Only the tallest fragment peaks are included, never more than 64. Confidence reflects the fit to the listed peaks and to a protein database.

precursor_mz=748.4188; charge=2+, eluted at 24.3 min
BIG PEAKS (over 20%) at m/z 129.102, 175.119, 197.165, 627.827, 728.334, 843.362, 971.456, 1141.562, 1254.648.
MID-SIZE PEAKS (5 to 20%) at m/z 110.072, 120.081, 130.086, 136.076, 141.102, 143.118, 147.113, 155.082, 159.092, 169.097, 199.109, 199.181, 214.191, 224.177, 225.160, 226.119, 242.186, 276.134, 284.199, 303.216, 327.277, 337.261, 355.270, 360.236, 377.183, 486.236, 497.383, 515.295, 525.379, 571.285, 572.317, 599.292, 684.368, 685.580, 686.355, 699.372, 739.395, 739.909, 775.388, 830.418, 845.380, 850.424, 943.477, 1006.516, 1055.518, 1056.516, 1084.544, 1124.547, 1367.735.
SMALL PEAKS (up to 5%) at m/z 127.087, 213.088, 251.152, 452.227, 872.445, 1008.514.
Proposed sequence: KIIGLKDEFYNR
Reliability: 0.99
Modifications: none
Explained intensity: 55%
Backbone bonds with an ion: 10 of 11
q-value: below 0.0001
Protein's organism: Homo sapiens
Order taken from the database: Y10-N11
Fragment ions:
175.119	y1
452.227	y3
599.292	y4
728.334	y5
843.362	y6
971.456	y7
486.236	y7^2
1084.544	y8
1141.562	y9
571.285	y9^2
1254.648	y10
627.827	y10^2
1367.735	y11
684.368	y11^2
242.186	b2
355.270	b3
525.379	b5
224.177	b2-H2O
225.160	b2-NH3
337.261	b3-H2O
214.191	a2
327.277	a3
497.383	a5
739.909	parent-NH3^2
284.199	internal IIG
120.081	imm(F)
136.076	imm(Y)

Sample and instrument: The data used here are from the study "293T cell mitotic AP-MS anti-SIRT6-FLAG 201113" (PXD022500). Taxonomy: Homo sapiens. Sample details: strain: HEK293T; material: cells; treatment: paclitaxel (mitotic arrest); time: mitosis; medium: DMEM with 10% fetal bovine serum; extract: anti-FLAG immunoprecipitation, in-gel digest. The proteins were cleaved with trypsin. Spectra from Q Exactive HF, fragmentation method HCD.